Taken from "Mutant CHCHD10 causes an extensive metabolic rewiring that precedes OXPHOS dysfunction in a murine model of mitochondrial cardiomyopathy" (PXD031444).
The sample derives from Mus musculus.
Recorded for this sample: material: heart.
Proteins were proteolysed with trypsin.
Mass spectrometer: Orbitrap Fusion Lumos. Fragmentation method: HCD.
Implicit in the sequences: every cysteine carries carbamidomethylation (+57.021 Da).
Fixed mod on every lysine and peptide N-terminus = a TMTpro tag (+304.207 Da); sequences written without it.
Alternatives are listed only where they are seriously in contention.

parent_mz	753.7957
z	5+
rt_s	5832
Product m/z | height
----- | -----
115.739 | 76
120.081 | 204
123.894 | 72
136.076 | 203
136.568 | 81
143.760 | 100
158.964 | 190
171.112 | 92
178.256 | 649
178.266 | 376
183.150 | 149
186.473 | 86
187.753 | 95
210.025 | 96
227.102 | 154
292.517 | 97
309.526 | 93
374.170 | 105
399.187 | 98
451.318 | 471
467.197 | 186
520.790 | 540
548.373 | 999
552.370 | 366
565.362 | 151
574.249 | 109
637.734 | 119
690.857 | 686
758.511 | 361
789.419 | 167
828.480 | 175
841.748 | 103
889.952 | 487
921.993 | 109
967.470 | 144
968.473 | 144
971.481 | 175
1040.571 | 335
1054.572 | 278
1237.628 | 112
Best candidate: VVLHDGDPNEPVSDYINANIIMPEFETK, 90%
Modifications: only the fixed ones
Molecular formula: C156[13C]14H264N36[15N]4O53S
Bonds covered: 8 of 27
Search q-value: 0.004
Source protein: Tyrosine-protein phosphatase non-receptor type 11 (Ptpn11, P35235)
Order taken from the database: V1-D7, P8-E10, P11-D14, I16-M22, P23-E24, F25-E26
Assignments:
immonium F 120.08
immonium Y 136.08
internal EP 227.10
internal PEF 374.17
internal PVSD 399.19
y1 451.32
b7²⁺ 520.79
y2 552.37
b10²⁺ 690.86
y4 828.48
b14²⁺ 889.95
b15²⁺ 971.48
b7 1040.57
y6 1054.57